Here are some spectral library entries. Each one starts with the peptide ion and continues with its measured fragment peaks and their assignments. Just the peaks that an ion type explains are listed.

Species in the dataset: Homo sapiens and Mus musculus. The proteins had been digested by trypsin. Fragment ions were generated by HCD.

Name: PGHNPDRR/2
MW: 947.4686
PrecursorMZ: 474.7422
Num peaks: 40
110.072 100 H immonium
112.087 14 R-NH3 immonium
127.087 2 a2
155.081 2 b2
157.109 7 y1-H2O
158.092 4 y1-NH3
167.094 2 internal GH-CO
175.119 85 y1
195.089 13 internal GH
224.114 4 internal HN-CO
252.109 23 internal HN
264.145 4 a3
292.140 25 b3
309.130 6 internal GHN
313.209 18 y2-H2O
314.193 18 y2-NH3
329.176 2 y5++
331.220 71 y2
369.187 4 internal PDR
378.190 10 a4
387.688 2 b7++
388.699 2 y6-H2O++
397.704 19 y6++
406.184 37 b4
417.704 12 y7-NH3++
426.216 18 y7++
465.737 21 parent-H2O++
466.230 45 parent-NH3++
525.289 14 y4-H2O
526.275 27 y4-NH3
543.300 13 y4
600.253 2 b6-H2O
601.240 4 b6-NH3
618.263 40 b6
639.330 6 y5-H2O
640.319 20 y5-NH3
657.343 5 y5
774.368 11 b7
777.369 3 y6-NH3
834.404 6 y7-NH3
Probability: 99%

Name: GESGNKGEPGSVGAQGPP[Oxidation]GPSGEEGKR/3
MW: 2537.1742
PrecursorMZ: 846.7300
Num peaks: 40
101.072 3 Q immonium
127.087 19 internal PG-CO
155.082 13 internal PG
159.077 3 a2
171.078 7 internal P[Oxidation]G
172.108 7 y3-NH3++
175.119 20 y1
187.072 7 b2
242.114 3 internal PGS
243.146 6 internal NK
268.130 3 internal GPP[Oxidation]
283.139 16 internal QGP
300.165 3 internal GNK
325.152 3 internal GPP[Oxidation]G
360.236 7 y3
489.277 7 y4
515.255 16 y10++
563.779 100 y11++
573.266 11 b6
592.291 22 y12++
612.281 3 b7-H2O
630.288 3 b7
647.798 3 y13-NH3++
648.305 3 y13-NH3++ isotope
675.338 7 y6
742.300 4 b8-NH3
755.349 3 b17++
759.328 31 b8
840.729 3 parent-H2O+++
859.427 23 y8
916.452 20 y9
952.433 7 b22-NH3++
1000.438 13 b11
1029.498 65 y10
1108.539 4 y11-H2O
1126.551 67 y11
1183.571 46 y12
1294.599 7 y13-NH3
1311.626 3 y13
1312.630 3 y13 isotope
Probability: 90%